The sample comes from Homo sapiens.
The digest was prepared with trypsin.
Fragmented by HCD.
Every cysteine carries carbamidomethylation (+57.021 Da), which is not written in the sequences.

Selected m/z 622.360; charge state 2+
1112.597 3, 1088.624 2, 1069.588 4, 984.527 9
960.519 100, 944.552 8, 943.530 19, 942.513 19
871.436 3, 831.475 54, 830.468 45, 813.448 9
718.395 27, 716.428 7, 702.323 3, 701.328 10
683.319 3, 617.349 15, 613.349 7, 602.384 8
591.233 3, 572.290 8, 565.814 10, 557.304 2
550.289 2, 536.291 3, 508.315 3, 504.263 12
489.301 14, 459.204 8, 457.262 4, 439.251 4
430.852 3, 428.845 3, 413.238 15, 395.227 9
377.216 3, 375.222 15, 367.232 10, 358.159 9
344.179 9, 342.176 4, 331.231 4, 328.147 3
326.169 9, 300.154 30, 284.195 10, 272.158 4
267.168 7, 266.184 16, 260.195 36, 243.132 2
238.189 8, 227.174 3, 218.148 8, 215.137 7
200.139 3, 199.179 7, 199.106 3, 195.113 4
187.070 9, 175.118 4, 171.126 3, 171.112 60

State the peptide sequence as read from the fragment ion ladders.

The precursor at m/z 622.360, charge 2+, has a neutral mass of 1242.705 Da.

y series (read from the C-terminus; start 19.018, water plus a proton):
y2 260.195: +241.177 = a gap that may be K + L/I (this step gives no order)
y3 375.222: +115.027 = D
y4 504.263: +129.041 = E
y5 617.349: +113.086 = L/I
y6 718.395: +101.046 = T
y7 831.475: +113.080 = L/I
y8 960.519: +129.044 = E
y9 1088.624: +128.105 = K
How far from the last y ion to MH+? 155.09 = L/I with the terminal +42.01

Start at 1.007 (a proton) and follow the b series from the N-terminus:
b? 284.195: +283.188 = a gap (residues unknown)
b? 413.238: +129.043 = E
b? 984.527: +571.289 = a gap (residues unknown)
Last b ion to whole peptide (MH+, less water): 241.18 = a gap that may be K + L/I (this step gives no order)

Putting the steps together: (ac)-LKELTLED[241.177]. This is not a full sequence. I and L are not distinguished.

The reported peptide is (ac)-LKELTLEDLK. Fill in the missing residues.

Gap 241.177 -> LK (241.179)
The whole peptide comes to 1242.707 Da, against 1242.705 measured.

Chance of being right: 95%
Identified fragments:
* 260.195 = y2
* 375.222 = y3
* 504.263 = y4
* 617.349 = y5
* 718.395 = y6
* 831.475 = y7
* 960.519 = y8
* 1088.624 = y9
* 284.195 = b2
* 413.238 = b3
* 984.527 = b8
* 942.513 = y8-H2O
* 536.291 = y9-NH3^2
* 266.184 = b2-H2O
* 267.168 = b2-NH3
* 395.227 = b3-H2O
* 508.315 = b4-H2O
* 613.349 = precursor-H2O^2
* 215.137 = int LT
* 243.132 = int EL
* 326.169 = int ELT-H2O
* 344.179 = int ELT
* 358.159 = int LED
* 457.262 = int ELTL
* 459.204 = int TLED